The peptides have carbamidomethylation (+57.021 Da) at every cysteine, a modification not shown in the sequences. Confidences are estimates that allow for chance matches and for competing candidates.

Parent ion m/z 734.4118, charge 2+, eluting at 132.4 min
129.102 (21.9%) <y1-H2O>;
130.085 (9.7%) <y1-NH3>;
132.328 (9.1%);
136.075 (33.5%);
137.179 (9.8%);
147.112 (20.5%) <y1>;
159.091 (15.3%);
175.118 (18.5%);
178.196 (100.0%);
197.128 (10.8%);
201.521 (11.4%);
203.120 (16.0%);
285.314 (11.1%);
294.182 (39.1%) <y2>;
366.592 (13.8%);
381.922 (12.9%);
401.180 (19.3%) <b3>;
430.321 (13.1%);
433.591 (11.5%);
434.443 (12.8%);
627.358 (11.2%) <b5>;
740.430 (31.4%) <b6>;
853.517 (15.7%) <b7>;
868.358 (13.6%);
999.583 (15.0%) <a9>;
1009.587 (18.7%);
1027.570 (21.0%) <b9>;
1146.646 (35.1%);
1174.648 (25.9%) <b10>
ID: REDLLIISSFFK
Assignment confidence: very strong, 99%
Other possibilities: none
Mods: none
Formula: C69H110N16O19
Error: -2.9 ppm
Explained intensity: 39%
Cleavages seen: 7 of 11
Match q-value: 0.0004
Protein: Transport and Golgi organization protein 1 homolog (MIA3, Q5JRA6)
Residues: 920-931
Taxon: Homo sapiens
Neutral mass: 1466.809 Da

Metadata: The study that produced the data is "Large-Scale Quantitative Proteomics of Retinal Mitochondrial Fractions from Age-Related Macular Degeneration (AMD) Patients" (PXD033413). Sampled organism(s): Homo sapiens. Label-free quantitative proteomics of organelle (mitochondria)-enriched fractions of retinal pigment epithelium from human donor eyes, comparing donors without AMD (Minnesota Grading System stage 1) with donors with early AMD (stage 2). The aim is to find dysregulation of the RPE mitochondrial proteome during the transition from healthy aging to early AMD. The sample: material: retinal pigment epithelium, organelle-enriched fraction; clinical group: no AMD (Minnesota Grading System stage 1). For digestion, trypsin was used. Acquired on Orbitrap Fusion Lumos.